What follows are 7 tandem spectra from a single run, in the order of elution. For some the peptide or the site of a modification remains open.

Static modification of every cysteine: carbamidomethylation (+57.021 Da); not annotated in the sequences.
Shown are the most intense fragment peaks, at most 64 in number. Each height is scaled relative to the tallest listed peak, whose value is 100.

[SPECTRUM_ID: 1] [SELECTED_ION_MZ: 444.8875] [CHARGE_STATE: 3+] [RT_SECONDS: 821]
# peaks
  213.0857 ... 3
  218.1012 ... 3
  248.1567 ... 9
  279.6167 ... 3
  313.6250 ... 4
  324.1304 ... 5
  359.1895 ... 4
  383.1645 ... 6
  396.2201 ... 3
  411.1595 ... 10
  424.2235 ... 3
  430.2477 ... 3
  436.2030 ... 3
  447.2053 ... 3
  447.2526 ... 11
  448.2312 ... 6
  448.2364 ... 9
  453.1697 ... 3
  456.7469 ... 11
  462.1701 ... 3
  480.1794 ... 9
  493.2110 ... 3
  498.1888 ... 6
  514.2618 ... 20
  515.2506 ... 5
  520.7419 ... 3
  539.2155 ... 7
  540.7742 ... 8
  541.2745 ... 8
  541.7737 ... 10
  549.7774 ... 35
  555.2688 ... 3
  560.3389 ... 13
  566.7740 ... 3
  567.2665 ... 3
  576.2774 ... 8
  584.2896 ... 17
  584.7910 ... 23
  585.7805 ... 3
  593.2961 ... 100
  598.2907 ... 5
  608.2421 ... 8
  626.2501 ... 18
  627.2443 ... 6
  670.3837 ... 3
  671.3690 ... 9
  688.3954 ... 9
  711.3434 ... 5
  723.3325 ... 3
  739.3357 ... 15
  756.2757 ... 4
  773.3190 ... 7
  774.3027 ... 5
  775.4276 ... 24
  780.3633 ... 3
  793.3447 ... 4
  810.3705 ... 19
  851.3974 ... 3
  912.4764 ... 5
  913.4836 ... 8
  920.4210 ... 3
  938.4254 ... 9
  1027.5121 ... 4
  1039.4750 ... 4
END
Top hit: FSADHSQIAQTK [99%]
Modifications: none
Formula: C57H89N17O20
Calculated monoisotopic mass: 1331.6470 Da
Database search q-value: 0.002
Protein's organism: Mycobacterium phage
Precursor neutral mass: 1331.641 Da
Residues the ladder does not order: A9-Q10, T11-K12
Annotated peaks: 593.2961 y11^2+, 549.7774 y10^2+, 775.4276 y7, 584.7910 y11-H2O^2+ iso1, 514.2618 y9^2+, 584.2896 y11-H2O^2+, 560.3389 y5, 447.2526 y4, 456.7469 y8^2+, 541.7737 y10-H2O^2+ iso2, 411.1595 int. SADH, 688.3954 y6, 248.1567 y2, 671.3690 y6-NH3, 448.2364 y8-NH3^2+, 541.2745 y10-H2O^2+ iso1, 540.7742 y10-H2O^2+, 773.3190 b7, 627.2443 b6-H2O, 912.4764 y8, 324.1304 int. ADH, 359.1895 y3-NH3, 1027.5121 y9, 670.3837 y6-H2O, 279.6167 b5^2+

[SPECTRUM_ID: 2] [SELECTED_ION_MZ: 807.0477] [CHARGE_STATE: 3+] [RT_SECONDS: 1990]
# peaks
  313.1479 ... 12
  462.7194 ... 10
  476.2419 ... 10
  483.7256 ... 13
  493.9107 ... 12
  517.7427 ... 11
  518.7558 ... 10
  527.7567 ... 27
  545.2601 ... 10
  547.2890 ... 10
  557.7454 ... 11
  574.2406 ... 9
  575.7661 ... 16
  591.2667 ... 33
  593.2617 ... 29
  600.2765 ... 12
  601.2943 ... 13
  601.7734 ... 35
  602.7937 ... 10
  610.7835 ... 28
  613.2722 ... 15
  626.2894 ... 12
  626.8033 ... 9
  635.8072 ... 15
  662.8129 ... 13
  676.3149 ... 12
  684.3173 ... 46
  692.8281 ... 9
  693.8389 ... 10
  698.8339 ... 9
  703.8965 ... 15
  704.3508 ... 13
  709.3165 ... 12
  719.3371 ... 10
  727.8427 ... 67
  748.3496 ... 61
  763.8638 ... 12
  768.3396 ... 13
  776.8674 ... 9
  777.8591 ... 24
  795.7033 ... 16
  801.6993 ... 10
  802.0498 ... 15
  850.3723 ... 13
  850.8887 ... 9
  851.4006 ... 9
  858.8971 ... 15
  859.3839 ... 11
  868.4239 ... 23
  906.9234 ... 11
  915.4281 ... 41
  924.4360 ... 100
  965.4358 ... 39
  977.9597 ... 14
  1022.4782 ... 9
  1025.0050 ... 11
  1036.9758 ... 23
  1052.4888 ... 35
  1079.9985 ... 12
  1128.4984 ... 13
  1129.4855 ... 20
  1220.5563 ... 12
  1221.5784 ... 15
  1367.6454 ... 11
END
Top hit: DNAALHGTNAPSAFQGYLDQSNK [90%]
Modifications: none
Formula: C103H155N31O37
Calculated monoisotopic mass: 2418.1200 Da
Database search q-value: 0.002
Protein's organism: Mycobacterium phage
Precursor neutral mass: 2418.121 Da
Residues the ladder does not order: D1-A10, P11-S12, Q20-S21, N22-K23
Annotated peaks: 924.4360 y8, 727.8427 y13^2+, 748.3496 b15^2+, 684.3173 b14^2+, 965.4358 b10, 601.7734 b13-H2O^2+, 1052.4888 y9, 591.2667 y5, 610.7835 b13^2+, 635.8072 y11^2+, 1128.4984 b22-NH3^2+, 768.3396 b16-NH3^2+, 704.3508 y6, 850.3723 y7-NH3, 600.2765 y10^2+, 1220.5563 b13, 1079.9985 b21^2+, 517.7427 y9-H2O^2+, 1367.6454 b14, 462.7194 y8^2+, 476.2419 y4, 719.3371 y13-NH3^2+, 776.8674 b16^2+, 574.2406 y5-NH3, 626.8033 y11-H2O^2+

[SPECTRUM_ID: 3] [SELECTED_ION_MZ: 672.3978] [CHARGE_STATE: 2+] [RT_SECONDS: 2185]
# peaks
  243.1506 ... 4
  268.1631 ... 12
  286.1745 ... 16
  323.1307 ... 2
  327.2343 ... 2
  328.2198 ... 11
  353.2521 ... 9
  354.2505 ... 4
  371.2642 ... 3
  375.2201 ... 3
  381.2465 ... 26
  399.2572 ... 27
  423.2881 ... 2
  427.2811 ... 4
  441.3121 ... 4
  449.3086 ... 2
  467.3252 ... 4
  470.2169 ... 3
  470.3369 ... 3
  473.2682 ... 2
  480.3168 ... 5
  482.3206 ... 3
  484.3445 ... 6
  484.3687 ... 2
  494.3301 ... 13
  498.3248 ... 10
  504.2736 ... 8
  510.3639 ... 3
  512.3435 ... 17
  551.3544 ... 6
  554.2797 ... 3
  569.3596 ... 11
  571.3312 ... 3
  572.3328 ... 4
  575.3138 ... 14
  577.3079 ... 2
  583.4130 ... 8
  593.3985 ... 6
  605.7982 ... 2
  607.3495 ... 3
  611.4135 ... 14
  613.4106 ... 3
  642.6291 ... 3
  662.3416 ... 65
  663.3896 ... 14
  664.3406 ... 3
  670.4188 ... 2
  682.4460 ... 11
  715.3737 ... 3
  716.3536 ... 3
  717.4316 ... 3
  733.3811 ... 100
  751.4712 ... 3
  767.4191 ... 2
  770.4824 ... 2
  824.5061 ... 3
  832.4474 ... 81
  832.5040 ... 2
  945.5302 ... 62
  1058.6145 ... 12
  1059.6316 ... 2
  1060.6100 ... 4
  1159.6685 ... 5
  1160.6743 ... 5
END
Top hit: IATILVASAETVR [75%] or another sequence or form [25%]
Precursor neutral mass: 1342.781 Da
Annotated peaks: 733.3811 y7, 832.4474 y8, 662.3416 y6, 945.5302 y9, 399.2572 b4, 381.2465 b4-H2O, 512.3435 b5, 286.1745 b3, 663.3896 parent-H2O^2+, 611.4135 b6, 575.3138 y5, 494.3301 b5-H2O, 268.1631 b3-H2O, 1058.6145 y10, 328.2198 int. TIL, 682.4460 b7, 504.2736 y4, 583.4130 a6, 484.3445 a5, 593.3985 b6-H2O, 1160.6743 y11 iso1, 1159.6685 y11, 571.3312 y11-H2O^2+, 716.3536 y7-NH3, 371.2642 a4, 715.3737 y7-H2O, 751.4712 b8-H2O, 473.2682 y9^2+

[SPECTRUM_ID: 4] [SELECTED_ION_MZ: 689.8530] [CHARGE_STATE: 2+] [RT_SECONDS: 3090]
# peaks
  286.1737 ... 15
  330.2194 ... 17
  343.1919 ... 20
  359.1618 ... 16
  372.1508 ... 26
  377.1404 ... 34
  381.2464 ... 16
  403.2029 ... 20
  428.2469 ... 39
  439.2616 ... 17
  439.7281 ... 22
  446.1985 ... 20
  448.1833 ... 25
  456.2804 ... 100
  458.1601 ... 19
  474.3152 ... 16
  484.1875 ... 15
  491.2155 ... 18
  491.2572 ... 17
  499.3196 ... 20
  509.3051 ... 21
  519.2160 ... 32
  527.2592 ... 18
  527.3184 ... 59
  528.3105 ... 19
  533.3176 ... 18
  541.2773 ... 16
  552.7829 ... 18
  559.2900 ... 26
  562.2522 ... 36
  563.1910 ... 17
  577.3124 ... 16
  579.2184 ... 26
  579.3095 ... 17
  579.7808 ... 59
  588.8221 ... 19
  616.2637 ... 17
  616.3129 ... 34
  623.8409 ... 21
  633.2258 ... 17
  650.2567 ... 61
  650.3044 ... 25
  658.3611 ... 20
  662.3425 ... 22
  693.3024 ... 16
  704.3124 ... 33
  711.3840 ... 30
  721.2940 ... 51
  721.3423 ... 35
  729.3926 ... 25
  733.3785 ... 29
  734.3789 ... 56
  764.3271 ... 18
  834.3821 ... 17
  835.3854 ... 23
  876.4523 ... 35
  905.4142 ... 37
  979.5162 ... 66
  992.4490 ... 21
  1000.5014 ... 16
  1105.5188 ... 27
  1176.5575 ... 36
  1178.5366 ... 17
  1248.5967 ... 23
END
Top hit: VATAIAMAFDNAAL [99%]
Modifications: none
Formula: C61H99N15O19S
Calculated monoisotopic mass: 1377.6962 Da
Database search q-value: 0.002
Protein's organism: Mycobacterium phage
Precursor neutral mass: 1377.691 Da
Residues the ladder does not order: V1-A4, D10-N11, A13-L14
Annotated peaks: 456.2804 b5, 527.3184 b6, 905.4142 y9-H2O, 1176.5575 b12, 876.4523 b9, 721.3423 y7, 377.1404 int. FDN, 704.3124 y7-NH3, 711.3840 b8-H2O, 1105.5188 b11, 729.3926 b8, 650.3044 y6, 509.3051 b6-H2O, 499.3196 a6, 343.1919 b4, 658.3611 b7, 834.3821 y8-H2O, 286.1737 int. TAI

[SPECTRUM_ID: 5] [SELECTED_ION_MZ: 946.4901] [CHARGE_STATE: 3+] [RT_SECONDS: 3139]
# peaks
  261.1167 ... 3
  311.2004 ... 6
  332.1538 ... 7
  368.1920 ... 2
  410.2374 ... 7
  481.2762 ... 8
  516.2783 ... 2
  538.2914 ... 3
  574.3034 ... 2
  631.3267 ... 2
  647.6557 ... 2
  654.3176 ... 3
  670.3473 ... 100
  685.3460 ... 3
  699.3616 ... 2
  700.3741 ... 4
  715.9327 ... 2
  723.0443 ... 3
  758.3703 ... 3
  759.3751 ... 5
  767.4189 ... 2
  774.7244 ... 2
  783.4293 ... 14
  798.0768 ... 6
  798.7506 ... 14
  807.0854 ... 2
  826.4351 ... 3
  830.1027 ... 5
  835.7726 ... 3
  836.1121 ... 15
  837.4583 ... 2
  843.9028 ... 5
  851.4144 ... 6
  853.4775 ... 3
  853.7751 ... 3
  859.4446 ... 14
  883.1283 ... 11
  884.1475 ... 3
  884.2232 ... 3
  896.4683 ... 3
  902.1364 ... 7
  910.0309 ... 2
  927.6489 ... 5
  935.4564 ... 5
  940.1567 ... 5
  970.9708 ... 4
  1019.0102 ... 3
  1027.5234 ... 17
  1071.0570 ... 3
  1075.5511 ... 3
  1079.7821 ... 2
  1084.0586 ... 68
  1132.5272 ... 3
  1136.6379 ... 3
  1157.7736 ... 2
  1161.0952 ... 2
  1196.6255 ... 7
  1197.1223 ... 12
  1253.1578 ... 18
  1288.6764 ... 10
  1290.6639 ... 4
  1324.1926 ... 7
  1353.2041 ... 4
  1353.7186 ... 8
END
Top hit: LFANGAGLIPRERGWVDM[+15.9949]GYTIVER selected as M+1 [80%] or another sequence or form [20%]
Precursor neutral mass: 2836.448 Da (M+1 peak)
Annotated peaks: 1253.1578 y22^2+, 836.1121 y22^3+ iso1, 1288.6764 y23^2+, 940.1567 parent-H2O^3+, 1353.2041 y24-H2O^2+, 835.7726 y22^3+, 574.3034 b6, 631.3267 b7, 1161.0952 b21^2+, 837.4583 y7

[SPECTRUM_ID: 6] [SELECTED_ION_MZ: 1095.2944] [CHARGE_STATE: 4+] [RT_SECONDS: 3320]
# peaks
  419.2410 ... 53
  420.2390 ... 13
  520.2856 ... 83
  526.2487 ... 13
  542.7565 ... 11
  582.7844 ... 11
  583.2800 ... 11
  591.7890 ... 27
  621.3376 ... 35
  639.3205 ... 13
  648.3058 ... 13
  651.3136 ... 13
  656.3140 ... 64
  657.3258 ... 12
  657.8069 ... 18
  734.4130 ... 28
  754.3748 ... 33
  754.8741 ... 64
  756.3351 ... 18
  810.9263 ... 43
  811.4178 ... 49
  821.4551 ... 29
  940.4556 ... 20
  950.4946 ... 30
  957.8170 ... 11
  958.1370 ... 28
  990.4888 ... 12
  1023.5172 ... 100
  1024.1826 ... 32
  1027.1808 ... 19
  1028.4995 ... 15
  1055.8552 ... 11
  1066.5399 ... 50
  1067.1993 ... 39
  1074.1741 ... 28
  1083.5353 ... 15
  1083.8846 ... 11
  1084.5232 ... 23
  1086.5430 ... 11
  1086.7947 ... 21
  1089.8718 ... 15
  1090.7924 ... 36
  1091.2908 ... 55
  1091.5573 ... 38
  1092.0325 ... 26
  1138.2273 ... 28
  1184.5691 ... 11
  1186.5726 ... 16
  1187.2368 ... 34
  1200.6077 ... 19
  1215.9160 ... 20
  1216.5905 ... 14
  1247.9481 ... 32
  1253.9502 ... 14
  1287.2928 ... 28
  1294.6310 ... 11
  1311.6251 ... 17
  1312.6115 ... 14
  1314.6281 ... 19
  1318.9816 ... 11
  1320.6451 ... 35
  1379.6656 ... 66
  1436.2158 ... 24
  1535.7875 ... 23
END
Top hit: WTHTLLDDTVEPVLN[+0.9840]GSVDANGRPLFVESTYESLTTPFR [85%] or another sequence or form [15%]
Modifications: deamidation on N15
Formula: C196H297N49O65
Calculated monoisotopic mass: 4377.1441 Da
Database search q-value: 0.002
Protein's organism: Mycobacterium phage
Precursor neutral mass: 4377.148 Da
Residues the ladder does not order: W1-T2, H3-T4, L6-V10, P12-V13, N15-S17, D19-E28, S29-Y31, P37-R39
Annotated peaks: 1023.5172 y37^4+, 520.2856 y4, 1379.6656 y25^2+, 656.3140 b11^2+, 419.2410 y3, 810.9263 b14^2+, 1090.7924 parent-H2O^4+, 1320.6451 b36^3+, 621.3376 y5, 754.3748 b13^2+, 950.4946 y8, 821.4551 y7, 734.4130 y6, 591.7890 b10^2+, 1436.2158 y26^2+, 940.4556 b17^2+, 1200.6077 y21^2+, 1311.6251 b11, 1186.5726 b32^3+, 639.3205 b5, 526.2487 b4, 651.3136 y11^2+, 957.8170 y26^3+, 582.7844 b10-H2O^2+

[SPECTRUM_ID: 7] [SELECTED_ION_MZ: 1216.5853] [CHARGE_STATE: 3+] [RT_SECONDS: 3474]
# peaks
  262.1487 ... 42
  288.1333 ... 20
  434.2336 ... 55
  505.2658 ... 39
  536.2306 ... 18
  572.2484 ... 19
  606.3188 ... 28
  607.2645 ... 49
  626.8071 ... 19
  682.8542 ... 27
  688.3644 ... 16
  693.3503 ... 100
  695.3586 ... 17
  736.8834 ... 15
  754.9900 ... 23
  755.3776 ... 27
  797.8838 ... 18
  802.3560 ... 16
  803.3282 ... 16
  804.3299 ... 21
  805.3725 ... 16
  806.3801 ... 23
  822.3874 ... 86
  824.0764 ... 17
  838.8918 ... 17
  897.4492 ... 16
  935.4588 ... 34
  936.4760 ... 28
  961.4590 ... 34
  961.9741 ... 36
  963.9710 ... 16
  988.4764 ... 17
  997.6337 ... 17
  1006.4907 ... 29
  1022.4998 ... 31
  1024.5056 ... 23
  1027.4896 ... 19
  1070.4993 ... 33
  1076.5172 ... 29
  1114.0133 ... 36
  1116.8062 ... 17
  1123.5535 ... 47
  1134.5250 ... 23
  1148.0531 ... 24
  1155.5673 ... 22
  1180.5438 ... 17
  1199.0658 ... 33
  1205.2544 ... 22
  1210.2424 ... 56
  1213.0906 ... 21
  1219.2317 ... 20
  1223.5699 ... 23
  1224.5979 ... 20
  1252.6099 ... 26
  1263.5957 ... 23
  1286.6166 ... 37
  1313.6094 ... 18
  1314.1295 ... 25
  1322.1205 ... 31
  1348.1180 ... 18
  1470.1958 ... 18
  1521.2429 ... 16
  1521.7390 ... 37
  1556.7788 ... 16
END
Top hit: ETFGTAPTSLAFNLGSMQGDLSGLQ[+0.9840]TSLESTATASR [65%] or ETFGTAPTSLAFN[+0.9840]LGSMQGDLSGLQTSLESTATASR [10%] or ETFGTAPTSLAFNLGSMQ[+0.9840]GDLSGLQTSLESTATASR [10%]
Protein's organism: Mycobacterium phage
Precursor neutral mass: 3646.734 Da
Annotated peaks (first sequence): 693.3503 y7, 822.3874 y8, 434.2336 y4, 607.2645 b6, 1123.5535 y11, 262.1487 y2, 505.2658 y5, 1286.6166 y25^2+, 1521.7390 y30^2+ iso1, 961.9741 y19^2+, 1322.1205 y26^2+, 1022.4998 y10, 1076.5172 b11, 606.3188 y6, 755.3776 y15^2+, 1252.6099 y12, 1223.5699 b12, 1213.0906 y24^2+, 626.8071 y12^2+, 1027.4896 y20^2+, 1313.6094 y26-NH3^2+, 536.2306 b5, 1556.7788 y31^2+, 805.3725 b8, 1521.2429 y30^2+

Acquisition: This one is from Mycobacterium phage Bxb1. Highly purified mycobacteriophage Bxb1 particles were digested to identify the proteins associated with the phage particle. A single run of purified phage particles was analysed. Pelleted phage particles lysed in 5% SDS/TEAB, S-trap trypsin digestion, desalting; nanoElute 2 with Aurora C18 column, 60 min gradient, timsTOF Pro 2 DDA-PASEF. Sample details: material: purified phage particles; extract: SDS lysate, S-trap tryptic digest. Proteins were digested with trypsin. Instrument = timsTOF Pro 2.